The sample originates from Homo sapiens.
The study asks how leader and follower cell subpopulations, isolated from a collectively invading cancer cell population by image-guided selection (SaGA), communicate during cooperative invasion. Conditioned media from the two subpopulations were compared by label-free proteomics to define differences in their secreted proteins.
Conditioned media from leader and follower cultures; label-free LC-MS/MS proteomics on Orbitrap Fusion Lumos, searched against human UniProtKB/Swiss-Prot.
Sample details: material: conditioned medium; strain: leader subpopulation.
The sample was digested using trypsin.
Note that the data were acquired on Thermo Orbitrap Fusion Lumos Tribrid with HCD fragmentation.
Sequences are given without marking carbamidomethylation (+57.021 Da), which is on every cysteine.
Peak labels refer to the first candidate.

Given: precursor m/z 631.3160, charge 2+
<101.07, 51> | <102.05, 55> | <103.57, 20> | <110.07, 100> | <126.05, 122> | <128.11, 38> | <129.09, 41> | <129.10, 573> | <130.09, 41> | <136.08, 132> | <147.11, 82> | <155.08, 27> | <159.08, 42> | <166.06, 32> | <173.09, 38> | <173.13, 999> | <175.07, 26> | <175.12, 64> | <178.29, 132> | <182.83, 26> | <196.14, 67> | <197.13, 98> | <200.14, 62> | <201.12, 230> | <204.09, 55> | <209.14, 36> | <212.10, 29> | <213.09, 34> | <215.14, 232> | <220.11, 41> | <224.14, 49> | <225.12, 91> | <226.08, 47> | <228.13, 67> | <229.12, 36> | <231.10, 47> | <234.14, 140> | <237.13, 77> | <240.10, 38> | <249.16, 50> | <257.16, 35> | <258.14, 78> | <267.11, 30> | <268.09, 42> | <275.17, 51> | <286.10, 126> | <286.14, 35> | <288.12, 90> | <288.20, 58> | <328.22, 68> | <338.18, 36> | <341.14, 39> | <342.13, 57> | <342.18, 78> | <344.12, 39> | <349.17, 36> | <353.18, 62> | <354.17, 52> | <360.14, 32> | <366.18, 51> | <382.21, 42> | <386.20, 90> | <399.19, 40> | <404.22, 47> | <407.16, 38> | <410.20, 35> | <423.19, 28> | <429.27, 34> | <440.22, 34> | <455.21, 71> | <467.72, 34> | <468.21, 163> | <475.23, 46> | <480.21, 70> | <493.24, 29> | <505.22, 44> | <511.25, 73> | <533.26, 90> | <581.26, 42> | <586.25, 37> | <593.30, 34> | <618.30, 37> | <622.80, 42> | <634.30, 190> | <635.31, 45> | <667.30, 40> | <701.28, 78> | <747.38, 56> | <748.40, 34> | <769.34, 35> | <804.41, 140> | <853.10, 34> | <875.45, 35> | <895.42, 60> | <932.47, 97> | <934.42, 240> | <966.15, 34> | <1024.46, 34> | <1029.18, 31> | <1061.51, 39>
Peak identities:
101.07	imm Q
102.05	imm E
129.10	y_1-H2O
130.09	y_1-NH3
147.11	y_1
173.13	a_2
201.12	b_2
257.16	y_2-H2O
258.14	y_2-NH3
275.17	y_2
286.14	int VEG
342.13	int TEE-H2O
360.14	int TEE
386.20	y_3-H2O
404.22	y_3
440.22	b_5-H2O
533.26	y_4
622.80	p-NH3++
634.30	y_5
747.38	y_6
804.41	y_7
875.45	y_8
932.47	y_9
1061.51	y_10
Match: TVEGAGLTEEQK (very high)
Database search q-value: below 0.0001; Protein's organism: Homo sapiens; Observed mass: 1260.617 Da; Order taken from the database: T1-V2